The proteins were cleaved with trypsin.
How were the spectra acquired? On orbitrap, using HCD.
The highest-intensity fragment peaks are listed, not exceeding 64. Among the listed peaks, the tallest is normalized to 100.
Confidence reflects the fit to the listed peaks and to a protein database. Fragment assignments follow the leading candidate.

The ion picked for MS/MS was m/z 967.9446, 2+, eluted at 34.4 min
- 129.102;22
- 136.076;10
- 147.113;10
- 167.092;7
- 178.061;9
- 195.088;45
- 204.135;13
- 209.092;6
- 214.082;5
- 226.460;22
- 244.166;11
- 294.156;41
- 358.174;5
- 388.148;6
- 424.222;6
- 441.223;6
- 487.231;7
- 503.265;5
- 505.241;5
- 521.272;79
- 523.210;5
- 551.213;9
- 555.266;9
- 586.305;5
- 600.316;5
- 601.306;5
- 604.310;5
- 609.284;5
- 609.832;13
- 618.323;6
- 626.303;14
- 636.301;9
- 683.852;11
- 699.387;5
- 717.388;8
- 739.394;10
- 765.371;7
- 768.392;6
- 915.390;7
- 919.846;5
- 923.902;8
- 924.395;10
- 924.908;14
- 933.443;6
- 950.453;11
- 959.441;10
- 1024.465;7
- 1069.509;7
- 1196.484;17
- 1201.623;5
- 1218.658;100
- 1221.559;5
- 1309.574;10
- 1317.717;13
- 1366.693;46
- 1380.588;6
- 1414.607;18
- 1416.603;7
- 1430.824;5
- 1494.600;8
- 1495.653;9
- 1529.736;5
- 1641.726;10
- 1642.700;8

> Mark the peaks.
- y1, 147.113
- y2, 204.135
- y4, 424.222
- y5, 521.272
- y6, 636.301
- y11, 1196.484
- y12, 1309.574
- y15, 1641.726
- b2, 195.088
- b3, 294.156
- b4, 441.223
- b5, 555.266
- b6, 626.303
- b7, 739.394
- b13, 1414.607
- y1-H2O, 129.102
- b6-NH3, 609.284
- a2, 167.092
- imm(Y), 136.076

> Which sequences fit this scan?
GHVFNALGDC[+57.0215]LDDPGYGK
Estimated confidence: 90%

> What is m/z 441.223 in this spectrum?
At m/z 441.223: b4, corresponding to the first 4 residues (GHVF), charge 1+.

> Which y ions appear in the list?
y1, y2, y4, y5, y6, y11, y12 and y15.

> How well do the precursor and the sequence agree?
From the calculated m/z, 967.9387, an error of +6.1 ppm follows.

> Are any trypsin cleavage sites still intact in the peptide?
No site was missed.